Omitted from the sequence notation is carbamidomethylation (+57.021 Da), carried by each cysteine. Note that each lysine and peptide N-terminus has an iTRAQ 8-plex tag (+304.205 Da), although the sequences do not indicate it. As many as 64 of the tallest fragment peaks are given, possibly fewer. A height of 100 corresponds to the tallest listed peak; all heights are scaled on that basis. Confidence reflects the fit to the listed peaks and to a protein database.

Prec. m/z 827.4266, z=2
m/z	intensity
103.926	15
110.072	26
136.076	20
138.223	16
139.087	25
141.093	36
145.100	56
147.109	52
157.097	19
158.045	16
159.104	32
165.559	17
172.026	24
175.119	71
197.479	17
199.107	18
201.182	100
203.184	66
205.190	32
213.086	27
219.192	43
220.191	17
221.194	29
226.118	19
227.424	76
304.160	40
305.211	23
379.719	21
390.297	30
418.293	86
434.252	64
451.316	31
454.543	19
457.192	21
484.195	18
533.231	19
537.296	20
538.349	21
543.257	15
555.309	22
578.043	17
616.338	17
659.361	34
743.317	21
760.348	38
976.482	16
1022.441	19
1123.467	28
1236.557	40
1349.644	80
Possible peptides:
* LLTMMPTEEER: very strong
Calculated monoisotopic mass: 1652.8420 Da; Explained intensity: 26%; Cleavages seen: 6 of 10; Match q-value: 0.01
Fragment matches:
103.926	15	unknown
110.072	26	unknown
136.076	20	unknown
138.223	16	unknown
139.087	25	unknown
141.093	36	unknown
145.100	56	unknown
147.109	52	unknown
157.097	19	unknown
158.045	16	unknown
159.104	32	unknown
165.559	17	unknown
172.026	24	unknown
175.119	71	y1
197.479	17	unknown
199.107	18	unknown
201.182	100	unknown
203.184	66	unknown
205.190	32	unknown
213.086	27	unknown
219.192	43	unknown
220.191	17	unknown
221.194	29	unknown
226.118	19	unknown
227.424	76	unknown
304.160	40	y2
305.211	23	intact tag
379.719	21	unknown
390.297	30	a1
418.293	86	b1
434.252	64	unknown
451.316	31	unknown
454.543	19	unknown
457.192	21	int. PTEE
484.195	18	unknown
533.231	19	unknown
537.296	20	unknown
538.349	21	unknown
543.257	15	unknown
555.309	22	unknown
578.043	17	unknown
616.338	17	unknown
659.361	34	unknown
743.317	21	y6-NH3
760.348	38	y6
976.482	16	unknown
1022.441	19	y8
1123.467	28	y9
1236.557	40	y10
1349.644	80	unknown

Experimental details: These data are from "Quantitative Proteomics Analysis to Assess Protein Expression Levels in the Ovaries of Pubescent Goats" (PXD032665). The sample was obtained from Capra hircus. The sample: strain: Anhui white goat; material: ovary; itraq mix: prepubertal and pubertal ovaries. Proteins were digested with trypsin. MS used: Q Exactive HF.